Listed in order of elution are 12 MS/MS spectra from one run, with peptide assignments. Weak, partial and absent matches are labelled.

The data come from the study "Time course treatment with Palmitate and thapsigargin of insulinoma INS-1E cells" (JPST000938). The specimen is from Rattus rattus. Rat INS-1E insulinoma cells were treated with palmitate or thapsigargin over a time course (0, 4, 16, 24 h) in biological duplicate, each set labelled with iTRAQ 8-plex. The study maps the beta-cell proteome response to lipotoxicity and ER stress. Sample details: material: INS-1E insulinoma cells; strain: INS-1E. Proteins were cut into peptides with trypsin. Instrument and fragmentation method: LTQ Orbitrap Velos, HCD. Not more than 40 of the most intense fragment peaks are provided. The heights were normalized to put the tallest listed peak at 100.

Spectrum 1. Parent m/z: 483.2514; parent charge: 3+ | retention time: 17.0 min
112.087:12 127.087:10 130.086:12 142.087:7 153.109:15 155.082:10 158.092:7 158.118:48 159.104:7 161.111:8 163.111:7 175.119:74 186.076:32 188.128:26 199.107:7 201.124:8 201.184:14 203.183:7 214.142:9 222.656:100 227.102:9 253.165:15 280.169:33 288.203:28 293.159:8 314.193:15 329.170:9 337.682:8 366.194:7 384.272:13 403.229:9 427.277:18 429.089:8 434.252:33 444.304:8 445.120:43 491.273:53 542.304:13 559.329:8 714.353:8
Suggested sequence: no peptide assigned

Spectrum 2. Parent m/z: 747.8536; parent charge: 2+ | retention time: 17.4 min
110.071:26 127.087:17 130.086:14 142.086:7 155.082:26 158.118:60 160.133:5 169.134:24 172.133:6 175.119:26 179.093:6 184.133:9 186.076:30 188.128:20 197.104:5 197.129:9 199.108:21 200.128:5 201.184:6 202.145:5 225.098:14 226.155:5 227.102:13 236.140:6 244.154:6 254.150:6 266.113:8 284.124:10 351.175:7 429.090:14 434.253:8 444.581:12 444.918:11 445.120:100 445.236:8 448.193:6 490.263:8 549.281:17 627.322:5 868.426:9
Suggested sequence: no confident match

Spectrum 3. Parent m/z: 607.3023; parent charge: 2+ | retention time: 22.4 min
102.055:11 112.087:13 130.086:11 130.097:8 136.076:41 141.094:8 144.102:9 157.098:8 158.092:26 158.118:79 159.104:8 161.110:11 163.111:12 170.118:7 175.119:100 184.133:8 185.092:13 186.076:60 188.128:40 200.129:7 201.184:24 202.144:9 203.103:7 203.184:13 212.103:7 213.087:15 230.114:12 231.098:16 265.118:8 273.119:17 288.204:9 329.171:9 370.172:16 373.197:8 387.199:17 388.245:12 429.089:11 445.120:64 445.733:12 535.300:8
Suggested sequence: (itraq8)-TEYEPDR
How sure: 0.70
Other contenders: another sequence or form, 0.30
Explained peaks:
175.12,y(1)
136.08,immonium Y
158.09,y(1)-17
387.20,y(3)
273.12,y(2)-17
370.17,y(3)-17
112.09,immonium R-17
102.06,immonium E
535.30,b(2)

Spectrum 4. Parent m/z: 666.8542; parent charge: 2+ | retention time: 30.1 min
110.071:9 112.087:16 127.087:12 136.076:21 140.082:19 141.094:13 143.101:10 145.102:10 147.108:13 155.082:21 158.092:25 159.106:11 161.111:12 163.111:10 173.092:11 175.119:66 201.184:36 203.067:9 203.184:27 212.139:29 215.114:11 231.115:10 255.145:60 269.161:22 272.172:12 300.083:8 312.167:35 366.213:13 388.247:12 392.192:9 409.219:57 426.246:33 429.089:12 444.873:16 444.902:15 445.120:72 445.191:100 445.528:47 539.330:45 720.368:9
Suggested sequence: (itraq8)-TADSDLPGPR
How sure: 0.90
Calculated mass: 1331.6988 Da
Explained intensity: 36%
Bond coverage: 4 of 9
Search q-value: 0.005
Order not fixed by the main ion series: T1-D5, P7-G8
Explained peaks:
175.12,y(1)
255.15,y(2)-17
409.22,y(4)-17
539.33,y(5)
312.17,y(3)-17
426.25,y(4)
158.09,y(1)-17
112.09,immonium R-17
272.17,y(2)

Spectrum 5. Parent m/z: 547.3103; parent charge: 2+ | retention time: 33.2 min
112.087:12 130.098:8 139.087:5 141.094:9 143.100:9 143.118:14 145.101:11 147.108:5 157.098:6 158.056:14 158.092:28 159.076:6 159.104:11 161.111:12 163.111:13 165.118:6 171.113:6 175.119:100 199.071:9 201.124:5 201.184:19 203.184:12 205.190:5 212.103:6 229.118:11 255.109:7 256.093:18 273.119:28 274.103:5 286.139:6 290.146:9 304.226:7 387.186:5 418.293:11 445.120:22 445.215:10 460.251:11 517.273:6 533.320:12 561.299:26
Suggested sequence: (itraq8)-LDTGIDR
How sure: 0.90
Calculated mass: 1092.6082 Da
Explained intensity: 60%
Bond coverage: 5 of 6
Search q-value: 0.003
Order not fixed by the main ion series: G4-I5
Explained peaks:
175.12,y(1)
273.12,y(2)-17
158.09,y(1)-17
561.30,y(5)
256.09,internal DTG-18
143.12,internal GI-28
112.09,immonium R-17
533.32,b(2)
460.25,y(4)
229.12,internal ID
418.29,b(1)
290.15,y(2)
171.11,internal GI
286.14,internal GID
159.08,internal TG
274.10,internal DTG
201.12,internal ID-28
387.19,internal DTGI

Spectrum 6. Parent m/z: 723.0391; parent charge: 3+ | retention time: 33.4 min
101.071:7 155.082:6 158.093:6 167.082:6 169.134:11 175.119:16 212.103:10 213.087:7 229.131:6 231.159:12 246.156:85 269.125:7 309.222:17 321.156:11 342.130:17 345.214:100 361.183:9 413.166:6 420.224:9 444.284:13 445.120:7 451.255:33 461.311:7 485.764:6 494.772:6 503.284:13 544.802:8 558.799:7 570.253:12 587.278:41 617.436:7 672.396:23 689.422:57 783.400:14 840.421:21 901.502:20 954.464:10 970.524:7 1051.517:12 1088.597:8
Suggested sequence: (itraq8)-RLDPDSQPNGPVPEDAR
How sure: 0.99
Calculated mass: 2166.0972 Da
Explained intensity: 84%
Bond coverage: 12 of 16
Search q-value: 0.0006
Order not fixed by the main ion series: L2-D3, P4-D5, P11-V12, P13-E14
Explained peaks:
345.21,b(3)^2
246.16,y(2)
689.42,b(3)
587.28,y(5)
451.26,b(5)^2
672.40,b(3)-17
840.42,y(8)
901.50,b(5)
342.13,internal PED
175.12,y(1)
783.40,y(7)
1051.52,y(10)
570.25,y(5)-17
231.16,b(1)^2
954.46,y(9)
212.10,internal PN
361.18,y(3)
970.52,b(6)-18
558.80,b(7)^2
101.07,immonium Q
269.13,internal PNG
213.09,internal DP
461.31,b(1)
413.17,internal PEDA
494.77,b(6)^2
485.76,b(6)-18^2
158.09,y(1)-17
229.13,y(2)-17
155.08,internal GP

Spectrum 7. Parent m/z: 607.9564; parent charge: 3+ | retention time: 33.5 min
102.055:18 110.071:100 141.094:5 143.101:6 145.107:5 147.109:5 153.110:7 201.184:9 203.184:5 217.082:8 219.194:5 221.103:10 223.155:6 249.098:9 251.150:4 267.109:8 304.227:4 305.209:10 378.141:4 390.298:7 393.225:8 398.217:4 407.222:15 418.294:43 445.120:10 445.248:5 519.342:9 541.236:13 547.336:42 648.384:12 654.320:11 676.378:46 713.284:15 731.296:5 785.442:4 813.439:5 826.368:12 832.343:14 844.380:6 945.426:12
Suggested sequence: unidentified

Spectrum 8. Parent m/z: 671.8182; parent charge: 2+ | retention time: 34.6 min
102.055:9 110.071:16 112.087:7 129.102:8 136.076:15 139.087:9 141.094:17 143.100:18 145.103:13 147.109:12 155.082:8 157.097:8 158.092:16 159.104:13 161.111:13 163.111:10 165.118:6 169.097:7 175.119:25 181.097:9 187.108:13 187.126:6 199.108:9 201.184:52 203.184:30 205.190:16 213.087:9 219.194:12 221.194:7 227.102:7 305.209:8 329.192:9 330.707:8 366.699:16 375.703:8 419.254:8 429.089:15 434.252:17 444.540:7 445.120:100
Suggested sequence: no reliable match

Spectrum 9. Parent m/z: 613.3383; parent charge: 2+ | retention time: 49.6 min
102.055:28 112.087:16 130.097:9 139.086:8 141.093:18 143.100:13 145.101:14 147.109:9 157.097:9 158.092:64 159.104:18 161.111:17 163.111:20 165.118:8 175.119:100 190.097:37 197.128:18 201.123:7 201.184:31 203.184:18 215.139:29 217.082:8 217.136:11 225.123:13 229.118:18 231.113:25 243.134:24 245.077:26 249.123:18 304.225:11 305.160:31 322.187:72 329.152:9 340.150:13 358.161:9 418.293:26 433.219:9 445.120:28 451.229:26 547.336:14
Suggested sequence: (itraq8)-LELDEFR
How sure: 0.90
Calculated mass: 1224.6657 Da
Explained intensity: 46%
Bond coverage: 5 of 6
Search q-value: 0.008
Order not fixed by the main ion series: L3-D4
Explained peaks:
175.12,y(1)
322.19,y(2)
158.09,y(1)-17
305.16,y(2)-17
102.06,immonium E
418.29,b(1)
451.23,y(3)
112.09,immonium R-17
547.34,b(2)
340.15,internal ELD-18
358.16,internal ELD
433.22,y(3)-18

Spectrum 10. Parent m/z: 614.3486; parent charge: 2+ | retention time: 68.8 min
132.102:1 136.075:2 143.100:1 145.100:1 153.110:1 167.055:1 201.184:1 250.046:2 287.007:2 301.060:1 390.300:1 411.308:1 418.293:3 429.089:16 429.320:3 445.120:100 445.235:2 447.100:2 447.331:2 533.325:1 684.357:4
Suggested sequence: (ac)-SRAEVVVGRGR
How sure: 0.60
Other contenders: another sequence or form, 0.40
Explained peaks:
684.36,b(6)

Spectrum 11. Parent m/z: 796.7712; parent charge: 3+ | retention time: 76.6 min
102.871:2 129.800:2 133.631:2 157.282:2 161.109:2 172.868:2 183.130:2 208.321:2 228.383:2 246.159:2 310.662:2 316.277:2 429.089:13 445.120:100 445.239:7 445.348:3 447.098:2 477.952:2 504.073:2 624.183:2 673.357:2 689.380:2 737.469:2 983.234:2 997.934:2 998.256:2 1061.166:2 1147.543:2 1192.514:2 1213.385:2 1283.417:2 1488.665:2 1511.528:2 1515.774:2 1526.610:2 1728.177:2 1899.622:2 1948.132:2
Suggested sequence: unassigned

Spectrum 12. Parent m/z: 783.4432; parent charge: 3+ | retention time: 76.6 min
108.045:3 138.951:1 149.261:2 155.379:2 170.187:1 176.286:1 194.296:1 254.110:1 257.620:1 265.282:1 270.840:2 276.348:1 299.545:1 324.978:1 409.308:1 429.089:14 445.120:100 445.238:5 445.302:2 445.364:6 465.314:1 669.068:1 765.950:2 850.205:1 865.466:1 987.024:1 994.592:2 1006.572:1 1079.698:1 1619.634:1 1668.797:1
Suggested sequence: not identified